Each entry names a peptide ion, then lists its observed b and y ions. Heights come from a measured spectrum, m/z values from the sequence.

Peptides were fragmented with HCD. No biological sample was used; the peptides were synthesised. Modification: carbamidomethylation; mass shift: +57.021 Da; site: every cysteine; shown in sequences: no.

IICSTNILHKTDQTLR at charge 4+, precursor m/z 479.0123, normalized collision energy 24
227.175 10 (b2)
387.206 2 (b3)
431.243 2 (y7++)
480.604 2 (y12+++)
499.773 9 (y8++)
509.614 7 (y13+++)
517.309 3 (y4)
556.315 11 (y9++)
562.958 100 (y14+++)
600.653 17 (y15+++)
612.857 4 (y10++)
632.336 1 (y5)
669.878 4 (y11++)
689.329 2 (b6)
720.402 12 (y12++)
733.384 4 (y6)
763.918 16 (y13++)
843.933 5 (y14++)
861.479 2 (y7)

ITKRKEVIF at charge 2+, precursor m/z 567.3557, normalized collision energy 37
166.086 27 (y1)
215.139 11 (b2)
279.170 24 (y2)
378.740 16 (b6++)
428.274 78 (b7++)
484.816 55 (b8++)
510.814 10 (y8++)
627.430 6 (b5)
756.473 61 (b6)
791.477 9 (y6)
855.541 100 (b7)
919.572 18 (y7)
968.625 9 (b8)
1020.620 22 (y8)

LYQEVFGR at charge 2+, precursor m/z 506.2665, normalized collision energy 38
175.119 24 (y1)
232.140 22 (y2)
277.155 10 (b2)
304.164 5 (y5++)
379.209 43 (y3)
478.277 57 (y4)
607.320 74 (y5)
735.378 100 (y6)
898.442 35 (y7)

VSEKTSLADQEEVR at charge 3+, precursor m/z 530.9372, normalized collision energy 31
175.119 57 (y1)
187.108 29 (b2)
274.187 51 (y2)
330.669 5 (y5++)
373.208 5 (b7++)
388.183 5 (y6++)
403.230 55 (y3)
466.240 6 (b9++)
532.273 100 (y4)
545.293 8 (b5)
632.325 26 (b6)
638.331 20 (y11++)
660.331 67 (y5)
702.852 15 (y12++)
745.409 36 (b7)
746.368 62 (y13++)
775.358 77 (y6)
816.446 16 (b8)
846.395 46 (y7)
931.473 13 (b9)
959.479 7 (y8)
1046.511 15 (y9)
1147.559 16 (y10)